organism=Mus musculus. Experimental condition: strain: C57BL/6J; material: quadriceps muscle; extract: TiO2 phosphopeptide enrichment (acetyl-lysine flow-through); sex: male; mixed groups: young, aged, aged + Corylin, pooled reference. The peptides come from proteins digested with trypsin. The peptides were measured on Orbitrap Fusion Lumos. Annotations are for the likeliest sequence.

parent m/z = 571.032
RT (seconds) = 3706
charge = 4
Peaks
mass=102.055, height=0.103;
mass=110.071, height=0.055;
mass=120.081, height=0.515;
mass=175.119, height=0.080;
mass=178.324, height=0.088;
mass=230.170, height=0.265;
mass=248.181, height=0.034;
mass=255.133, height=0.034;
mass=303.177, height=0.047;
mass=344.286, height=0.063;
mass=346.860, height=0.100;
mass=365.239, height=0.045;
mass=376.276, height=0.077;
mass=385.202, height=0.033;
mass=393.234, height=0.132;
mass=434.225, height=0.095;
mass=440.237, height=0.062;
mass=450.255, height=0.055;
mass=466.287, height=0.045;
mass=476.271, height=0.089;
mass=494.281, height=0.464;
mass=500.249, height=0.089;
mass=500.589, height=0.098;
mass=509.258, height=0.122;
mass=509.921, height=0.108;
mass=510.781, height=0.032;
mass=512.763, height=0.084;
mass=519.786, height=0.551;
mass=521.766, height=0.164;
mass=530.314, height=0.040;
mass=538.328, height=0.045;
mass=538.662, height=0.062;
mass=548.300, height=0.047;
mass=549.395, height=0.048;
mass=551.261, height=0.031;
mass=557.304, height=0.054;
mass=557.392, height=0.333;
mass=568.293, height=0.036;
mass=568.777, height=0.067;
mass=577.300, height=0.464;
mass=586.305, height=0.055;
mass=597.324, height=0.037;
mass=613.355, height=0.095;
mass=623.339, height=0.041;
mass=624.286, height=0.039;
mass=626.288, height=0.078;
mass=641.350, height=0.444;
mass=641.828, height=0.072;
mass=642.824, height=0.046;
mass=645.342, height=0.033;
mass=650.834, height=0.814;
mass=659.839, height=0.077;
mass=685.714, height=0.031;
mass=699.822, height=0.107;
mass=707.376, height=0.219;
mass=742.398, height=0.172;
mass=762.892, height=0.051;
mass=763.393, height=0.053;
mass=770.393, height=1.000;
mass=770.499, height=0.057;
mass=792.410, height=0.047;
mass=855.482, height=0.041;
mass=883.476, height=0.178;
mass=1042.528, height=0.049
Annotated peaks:
770.393  b4
650.834  y9-H3PO4++
519.786  y7-H3PO4++
120.081  immonium F
494.281  b2
577.300  y8-H3PO4++
641.350  b3
230.170  cleaved tag
707.376  y10-H3PO4++
883.476  b5
742.398  a4
393.234  b1
509.258  y4-H3PO4
699.822  y9++
102.055  immonium E
613.355  a3
476.271  b2-H2O
175.119  y1
626.288  y8++
568.777  y7++
440.237  y3
110.071  immonium H
303.177  y2
365.239  a1
466.287  a2
855.482  a5
623.339  b3-H2O
530.314  int(DGK[+229.1629])
624.286  y5-H3PO4
255.133  y4-H3PO4++
645.342  int(DGK[+229.1629]D)
Putative peptide: [+229.1629]-YTFEIFDGK[+229.1629]DS[+79.9663]HQR
Certainty: very strong
Also possible: none found
Formula: C94[13C]8H152N23[15N]2O32P
Matched intensity: 73%
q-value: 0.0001
Protein: Myomesin 2 (Myom2, Q14BI5)
Precursor neutral mass: 2280.099 Da
Order taken from the database: G8-S11